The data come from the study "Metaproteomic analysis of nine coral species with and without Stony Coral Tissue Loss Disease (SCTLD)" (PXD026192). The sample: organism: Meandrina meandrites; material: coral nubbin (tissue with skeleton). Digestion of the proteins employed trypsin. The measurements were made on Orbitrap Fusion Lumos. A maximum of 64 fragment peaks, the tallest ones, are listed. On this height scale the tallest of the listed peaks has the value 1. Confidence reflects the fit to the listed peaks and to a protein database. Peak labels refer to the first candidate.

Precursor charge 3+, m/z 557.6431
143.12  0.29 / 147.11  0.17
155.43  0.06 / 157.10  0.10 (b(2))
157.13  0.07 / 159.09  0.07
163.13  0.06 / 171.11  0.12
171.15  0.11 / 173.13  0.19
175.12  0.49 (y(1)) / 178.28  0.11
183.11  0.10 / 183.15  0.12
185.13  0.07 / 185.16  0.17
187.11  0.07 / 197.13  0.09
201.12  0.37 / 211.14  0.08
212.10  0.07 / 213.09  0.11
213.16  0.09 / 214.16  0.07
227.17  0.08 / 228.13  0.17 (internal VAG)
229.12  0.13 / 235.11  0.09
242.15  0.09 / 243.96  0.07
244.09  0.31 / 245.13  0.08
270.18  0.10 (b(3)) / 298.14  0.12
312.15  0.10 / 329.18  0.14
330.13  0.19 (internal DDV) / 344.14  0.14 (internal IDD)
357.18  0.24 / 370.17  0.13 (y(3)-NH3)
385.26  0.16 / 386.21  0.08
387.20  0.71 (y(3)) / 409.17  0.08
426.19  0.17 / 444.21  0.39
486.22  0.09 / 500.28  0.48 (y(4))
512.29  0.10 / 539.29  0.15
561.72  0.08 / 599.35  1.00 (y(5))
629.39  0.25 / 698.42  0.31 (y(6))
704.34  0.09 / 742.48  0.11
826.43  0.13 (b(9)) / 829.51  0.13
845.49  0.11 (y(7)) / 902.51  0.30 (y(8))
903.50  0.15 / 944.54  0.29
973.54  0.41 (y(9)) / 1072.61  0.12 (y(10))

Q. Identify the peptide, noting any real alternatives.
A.
  GVIDDVVAGFVVLPN[Deamidated]R (confidence 0.98)

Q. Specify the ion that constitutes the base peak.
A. For m/z 599.35, the assignment is y(5): the last 5 residues (VLPNR), charge 1+.

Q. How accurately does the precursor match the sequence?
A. The calculated value is m/z 557.6419, and the resulting error is +2.1 ppm.

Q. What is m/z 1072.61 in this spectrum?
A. That's y(10) at m/z 1072.61, in other words the last 10 residues (VAGFVVLPNR), charge 1+.